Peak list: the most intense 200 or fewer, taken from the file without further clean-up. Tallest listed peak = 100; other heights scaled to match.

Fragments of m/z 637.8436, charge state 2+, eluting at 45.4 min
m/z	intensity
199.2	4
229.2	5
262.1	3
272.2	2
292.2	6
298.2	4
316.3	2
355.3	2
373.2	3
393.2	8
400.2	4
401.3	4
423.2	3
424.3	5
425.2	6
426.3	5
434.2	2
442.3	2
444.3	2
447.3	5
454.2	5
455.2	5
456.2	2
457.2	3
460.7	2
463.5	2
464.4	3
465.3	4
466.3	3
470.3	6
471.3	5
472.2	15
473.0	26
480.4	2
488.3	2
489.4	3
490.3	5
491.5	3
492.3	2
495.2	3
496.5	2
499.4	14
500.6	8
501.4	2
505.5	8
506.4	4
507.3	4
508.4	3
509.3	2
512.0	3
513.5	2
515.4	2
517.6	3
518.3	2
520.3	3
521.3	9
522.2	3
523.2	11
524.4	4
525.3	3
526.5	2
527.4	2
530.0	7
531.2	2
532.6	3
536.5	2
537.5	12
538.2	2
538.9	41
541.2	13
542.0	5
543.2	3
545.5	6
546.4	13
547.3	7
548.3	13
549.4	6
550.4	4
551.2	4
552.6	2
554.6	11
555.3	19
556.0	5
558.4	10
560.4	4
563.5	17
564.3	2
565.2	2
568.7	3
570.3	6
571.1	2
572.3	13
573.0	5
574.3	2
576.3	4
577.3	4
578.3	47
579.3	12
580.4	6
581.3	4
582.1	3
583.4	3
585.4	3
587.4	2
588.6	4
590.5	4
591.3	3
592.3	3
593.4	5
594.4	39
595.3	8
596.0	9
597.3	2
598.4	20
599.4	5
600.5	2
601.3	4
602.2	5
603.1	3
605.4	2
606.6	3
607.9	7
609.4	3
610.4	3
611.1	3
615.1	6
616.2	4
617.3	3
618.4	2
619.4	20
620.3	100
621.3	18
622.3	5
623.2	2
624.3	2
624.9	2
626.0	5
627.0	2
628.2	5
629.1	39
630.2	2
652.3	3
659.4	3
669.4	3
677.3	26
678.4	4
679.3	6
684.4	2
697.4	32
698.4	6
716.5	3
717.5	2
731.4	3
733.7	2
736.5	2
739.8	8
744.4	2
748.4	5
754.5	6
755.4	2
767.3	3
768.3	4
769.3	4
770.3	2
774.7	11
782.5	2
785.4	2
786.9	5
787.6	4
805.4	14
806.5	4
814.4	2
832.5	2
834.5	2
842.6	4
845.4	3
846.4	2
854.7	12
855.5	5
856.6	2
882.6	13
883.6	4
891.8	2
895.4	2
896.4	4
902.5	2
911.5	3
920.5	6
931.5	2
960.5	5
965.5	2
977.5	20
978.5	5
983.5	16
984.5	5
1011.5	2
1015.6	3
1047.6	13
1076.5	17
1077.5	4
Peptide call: VVVGDGAVGKTC[+57.0215]L
Reliability: 99%
PTMs: carbamidomethylation on C12; Intensity explained: 32%; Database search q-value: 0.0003; Neutral mass: 1273.673 Da; Termini: one end was not made by the enzyme; Order taken from the database: none
Fragment assignments:
199.2 → b2
292.2 → y2
298.2 → b3
355.3 → b4
393.2 → y3
470.3 → b5
521.3 → y4
522.2 → y4 M+1
538.9 → y11(2+)
572.3 → b12(2+)
578.3 → y5
579.3 → y5 M+1
598.4 → b7
599.4 → b7 M+1
629.1 → parent-H2O(2+)
677.3 → y6
678.4 → y6 M+1
679.3 → b8-H2O
697.4 → b8
698.4 → b8 M+1
748.4 → y7
754.5 → b9
755.4 → b9 M+1
805.4 → y8
806.5 → y8 M+1
882.6 → b10
883.6 → b10 M+1
902.5 → y9-H2O
920.5 → y9
977.5 → y10
978.5 → y10 M+1
983.5 → b11
984.5 → b11 M+1
1076.5 → y11
1077.5 → y11 M+1

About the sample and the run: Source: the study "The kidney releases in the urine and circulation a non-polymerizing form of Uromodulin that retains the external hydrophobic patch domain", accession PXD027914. Material from Homo sapiens was analysed. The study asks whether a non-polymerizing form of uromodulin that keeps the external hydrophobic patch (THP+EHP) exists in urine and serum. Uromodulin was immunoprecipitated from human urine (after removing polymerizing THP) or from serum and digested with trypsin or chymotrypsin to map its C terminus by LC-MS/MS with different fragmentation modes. The sample: method: Orbitrap Fusion Lumos, chymotrypsin digest, CID. The proteins underwent chymotrypsin digestion. Fragmentation was carried out by CID. Fragments were measured at unit resolution, so match them within 0.5 m/z.